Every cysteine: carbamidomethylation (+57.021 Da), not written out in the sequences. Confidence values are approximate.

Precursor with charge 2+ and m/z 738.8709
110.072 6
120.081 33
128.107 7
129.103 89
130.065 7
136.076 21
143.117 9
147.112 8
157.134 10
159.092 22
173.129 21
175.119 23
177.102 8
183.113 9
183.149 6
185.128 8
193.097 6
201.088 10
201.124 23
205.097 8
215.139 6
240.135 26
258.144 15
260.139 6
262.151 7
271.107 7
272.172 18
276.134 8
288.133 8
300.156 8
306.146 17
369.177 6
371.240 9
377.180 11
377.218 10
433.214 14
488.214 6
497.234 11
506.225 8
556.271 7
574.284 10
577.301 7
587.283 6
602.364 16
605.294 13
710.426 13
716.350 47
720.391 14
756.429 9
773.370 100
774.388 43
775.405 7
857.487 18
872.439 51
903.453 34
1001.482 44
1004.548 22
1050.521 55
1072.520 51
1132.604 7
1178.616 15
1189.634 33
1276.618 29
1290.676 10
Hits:
#1 VTGFAEVGPWGNSR: 90%
Modifications: none | Molecular formula: C66H97N19O20 | Calculated mass: 1475.7157 Da | Mass error: +7.8 ppm | Share of listed intensity explained: 52% | Bonds covered: 10 of 13 | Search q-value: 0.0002 | Neutral mass: 1475.727 Da | Stretches of unproven order: V1-T2, P9-W10, G11-N12
Peak annotations: y1+ at 175.119; y2+ at 262.151; y4+ at 433.214; y6+ at 716.350; y7+ at 773.370; y8+ at 872.439; y9+ at 1001.482; y10+ at 1072.520; y12+ at 1276.618; b2+ at 201.124; b3+ at 258.144; b6+ at 605.294; b2-H2O+ at 183.113; b3-H2O+ at 240.135; b6-H2O+ at 587.283; a2+ at 173.129; a6+ at 577.301; int. GF-CO at 177.102; int. AE at 201.088; int. GF at 205.097; int. GFA at 276.134; int. TGF-H2O at 288.133; int. AEV at 300.156; int. TGF at 306.146; int. TGFA at 377.180; F immonium at 120.081; W immonium at 159.092

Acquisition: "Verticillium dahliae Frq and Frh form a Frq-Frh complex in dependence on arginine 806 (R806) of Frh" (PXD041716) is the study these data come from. The origin of the sample is Verticillium dahliae JR2. Sample conditions: strain: JR2; material: mycelium; medium: simulated xylem medium; time: 2 days; extract: GFP pull-down eluate. Digestion: trypsin. The mass spectrometer used for acquisition was Q Exactive HF. Peaks come from MaxQuant's processed lists, in which most multiply charged fragments are given as 1+.